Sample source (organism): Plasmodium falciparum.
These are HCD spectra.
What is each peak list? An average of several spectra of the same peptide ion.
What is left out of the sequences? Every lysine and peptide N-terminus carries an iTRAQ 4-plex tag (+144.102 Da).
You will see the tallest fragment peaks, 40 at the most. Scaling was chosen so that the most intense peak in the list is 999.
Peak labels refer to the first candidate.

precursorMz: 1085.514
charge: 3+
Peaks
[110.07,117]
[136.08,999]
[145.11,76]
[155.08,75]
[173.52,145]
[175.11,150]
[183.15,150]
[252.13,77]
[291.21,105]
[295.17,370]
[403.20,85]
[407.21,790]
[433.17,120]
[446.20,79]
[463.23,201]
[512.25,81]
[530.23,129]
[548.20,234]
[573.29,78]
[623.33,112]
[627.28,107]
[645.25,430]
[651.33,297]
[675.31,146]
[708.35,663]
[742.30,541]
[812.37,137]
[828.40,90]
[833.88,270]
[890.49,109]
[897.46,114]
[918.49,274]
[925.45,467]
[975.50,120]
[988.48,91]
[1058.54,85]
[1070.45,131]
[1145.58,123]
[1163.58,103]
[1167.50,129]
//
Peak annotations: 295.17 -> y2 +YL, 1070.45 -> y9, 1167.50 -> y10 +P, 407.21 -> b2 +FD, 651.33 -> b4 +PF, 708.35 -> b5 +G, 918.49 -> b7 +PI, 975.50 -> b8 +G, 1163.58 -> b10 +TS, 1058.54 -> b9-H2O, 1145.58 -> b10-H2O, 623.33 -> a4, 890.49 -> a7, 155.08 -> GP internal, 252.13 -> PPG internal, 433.17 -> PGYD internal, 463.23 -> PDHL internal, 512.25 -> PPPGY internal, 530.23 -> PPGYD internal, 548.20 -> PGYDD internal, 627.28 -> PPPGYD internal, 645.25 -> PPGYDD internal, 110.07 -> imm H, 136.08 -> imm Y, 145.11 -> whole tag
Leading candidate: FDPFGPIGTSPPGPNPDHLPPPGYDDMYL, probability 90%
Modifications: only the fixed ones
Molecular formula: C149[13C]3H212N33[15N]O44S
Calculated mass: 3253.5188 Da
Intensity explained: 69%
Order not shown by the fragments: F1-D2, P3-F4, P6-I7, T9-S10, P11-L19, P21-M27, Y28-L29